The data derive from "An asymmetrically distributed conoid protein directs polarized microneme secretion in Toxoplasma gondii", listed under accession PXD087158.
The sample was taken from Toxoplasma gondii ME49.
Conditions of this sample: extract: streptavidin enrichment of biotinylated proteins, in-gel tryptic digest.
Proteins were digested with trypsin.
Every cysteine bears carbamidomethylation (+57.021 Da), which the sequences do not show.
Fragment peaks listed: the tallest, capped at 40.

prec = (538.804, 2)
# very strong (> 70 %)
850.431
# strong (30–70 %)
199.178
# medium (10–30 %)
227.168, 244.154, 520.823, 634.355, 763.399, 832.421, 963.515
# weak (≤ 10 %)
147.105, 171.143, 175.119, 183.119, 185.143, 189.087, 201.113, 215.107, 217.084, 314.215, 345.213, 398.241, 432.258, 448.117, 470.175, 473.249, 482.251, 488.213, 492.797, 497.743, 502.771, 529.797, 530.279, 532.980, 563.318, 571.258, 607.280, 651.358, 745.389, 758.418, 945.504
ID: LLSEAFATPK
Probability correct: 99%
Could also be: none found
Modified residues: none
Formula: C50H81N11O15
Monoisotopic mass: 1075.5914 Da
Cleavages seen: 6 of 9
Protein: Helicase associated domain (Ha2) protein (TGME49_318440, A0A125YMN8)
Position in protein: 1679-1688
Species: Toxoplasma gondii
Neutral mass: 1075.593 Da
What each peak is: 189.087 -> int(SE-28), 199.178 -> a2, 217.084 -> int(SE), 345.213 -> y3, 398.241 -> y4-18, 529.797 -> parent-18^2+, 563.318 -> y5, 634.355 -> y6, 745.389 -> y7-18, 763.399 -> y7, 832.421 -> y8-18, 850.431 -> y8, 945.504 -> y9-18, 963.515 -> y9